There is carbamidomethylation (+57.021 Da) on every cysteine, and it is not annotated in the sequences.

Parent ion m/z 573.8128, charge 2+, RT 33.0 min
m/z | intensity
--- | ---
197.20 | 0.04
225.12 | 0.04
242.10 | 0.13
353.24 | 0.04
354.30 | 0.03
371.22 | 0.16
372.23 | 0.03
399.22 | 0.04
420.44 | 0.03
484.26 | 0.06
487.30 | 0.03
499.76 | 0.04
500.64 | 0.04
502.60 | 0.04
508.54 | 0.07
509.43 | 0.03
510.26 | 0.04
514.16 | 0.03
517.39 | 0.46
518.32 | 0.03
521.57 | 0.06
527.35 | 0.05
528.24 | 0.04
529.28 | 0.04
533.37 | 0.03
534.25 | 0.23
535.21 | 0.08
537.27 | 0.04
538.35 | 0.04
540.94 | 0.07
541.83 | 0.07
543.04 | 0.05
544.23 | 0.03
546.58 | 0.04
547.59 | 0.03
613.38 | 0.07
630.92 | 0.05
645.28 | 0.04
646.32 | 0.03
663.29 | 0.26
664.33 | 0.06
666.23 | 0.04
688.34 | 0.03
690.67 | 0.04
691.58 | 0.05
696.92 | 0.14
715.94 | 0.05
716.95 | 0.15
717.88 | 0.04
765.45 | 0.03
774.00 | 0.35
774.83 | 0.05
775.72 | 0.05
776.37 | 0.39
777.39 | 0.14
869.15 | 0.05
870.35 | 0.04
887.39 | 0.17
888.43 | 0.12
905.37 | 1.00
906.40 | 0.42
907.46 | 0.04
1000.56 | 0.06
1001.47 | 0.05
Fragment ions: [(225.12, "b2-NH3"), (242.10, "b2"), (353.24, "b3-H2O"), (371.22, "b3"), (372.23, "b3 13C"), (484.26, "b4"), (517.39, "y8²⁺"), (534.25, "y4"), (535.21, "y4 13C"), (613.38, "b5"), (645.28, "y5-H2O"), (663.29, "y5"), (664.33, "y5 13C"), (776.37, "y6"), (777.39, "y6 13C"), (887.39, "b7"), (905.37, "y7"), (906.40, "y7 13C"), (1000.56, "b8"), (1001.47, "b8 13C")]
Rank 1: LKELENCLK, probability 0.99
Elemental formula: C49H87N13O16S; Mass error: -0.3 ppm; Cleavages seen: 7 of 8; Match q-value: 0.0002; Source protein: C2 domain-containing protein (TCDM_11424, V5B4V3); Organism: Trypanosoma cruzi; Observed mass: 1145.611 Da; Stretches of unproven order: N6-C7

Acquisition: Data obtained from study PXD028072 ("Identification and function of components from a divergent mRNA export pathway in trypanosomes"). Source species: Trypanosoma cruzi Dm28c. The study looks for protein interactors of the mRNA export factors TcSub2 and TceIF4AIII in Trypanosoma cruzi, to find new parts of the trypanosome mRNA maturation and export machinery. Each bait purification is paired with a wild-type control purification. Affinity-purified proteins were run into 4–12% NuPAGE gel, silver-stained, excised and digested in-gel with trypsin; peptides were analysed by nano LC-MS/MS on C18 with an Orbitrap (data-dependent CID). Sample conditions: strain: Dm28c; genotype: wild type. The sample was digested using trypsin. For these measurements the instrument was LTQ Orbitrap XL ETD. Fragment masses are of low resolution, good to about 0.5 m/z.